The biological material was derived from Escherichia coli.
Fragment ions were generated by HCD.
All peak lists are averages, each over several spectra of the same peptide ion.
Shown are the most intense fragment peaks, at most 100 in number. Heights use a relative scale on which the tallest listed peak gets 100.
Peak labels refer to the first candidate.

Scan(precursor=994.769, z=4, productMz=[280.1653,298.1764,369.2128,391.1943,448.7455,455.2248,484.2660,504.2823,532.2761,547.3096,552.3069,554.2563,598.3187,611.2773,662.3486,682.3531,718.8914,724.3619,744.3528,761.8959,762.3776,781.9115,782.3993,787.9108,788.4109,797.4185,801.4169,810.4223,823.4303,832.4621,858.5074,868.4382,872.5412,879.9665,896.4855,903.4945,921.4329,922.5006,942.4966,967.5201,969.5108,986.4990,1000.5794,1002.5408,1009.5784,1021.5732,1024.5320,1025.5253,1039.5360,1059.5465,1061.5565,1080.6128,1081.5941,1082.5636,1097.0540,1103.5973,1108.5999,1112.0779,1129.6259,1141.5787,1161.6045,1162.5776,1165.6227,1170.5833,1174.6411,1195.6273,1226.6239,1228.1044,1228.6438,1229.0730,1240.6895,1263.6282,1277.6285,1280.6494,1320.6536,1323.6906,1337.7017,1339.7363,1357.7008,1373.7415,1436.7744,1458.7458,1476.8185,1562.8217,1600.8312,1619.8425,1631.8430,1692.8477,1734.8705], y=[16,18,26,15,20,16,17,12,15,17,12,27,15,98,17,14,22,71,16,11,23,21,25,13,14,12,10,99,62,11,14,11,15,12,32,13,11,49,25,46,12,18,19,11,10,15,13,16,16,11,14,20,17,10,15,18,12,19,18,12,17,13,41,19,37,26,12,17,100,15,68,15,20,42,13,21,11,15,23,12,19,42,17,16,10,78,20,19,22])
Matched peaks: 504.28 -> y4, 724.36 -> y6 +GY, 896.49 -> b9, 448.75 -> b9^2, 967.52 -> b10 +A, 484.27 -> b10^2, 1080.61 -> b11 +L, 1195.63 -> b12 +D, 598.32 -> b12^2, 1323.69 -> b13 +Q, 662.35 -> b13^2, 1436.77 -> b14 +L, 718.89 -> b14^2, 1631.84 -> y30-17^2, 1170.58 -> b22-18^2, 554.26 -> int. PEGQAA
Candidate peptides:
* ATLKPEGQAALDQLYSQLSN[+0.9840]LDPKDGSVVVLGYTDRI [85%]
* other [15%]
Modified residues: deamidation on N20
Monoisotopic mass: 3975.0477 Da
Matched intensity: 19%
Bonds covered: 8 of 36
Protein: Outer membrane protein A (ompA, P0A910)
Protein's organism: Escherichia coli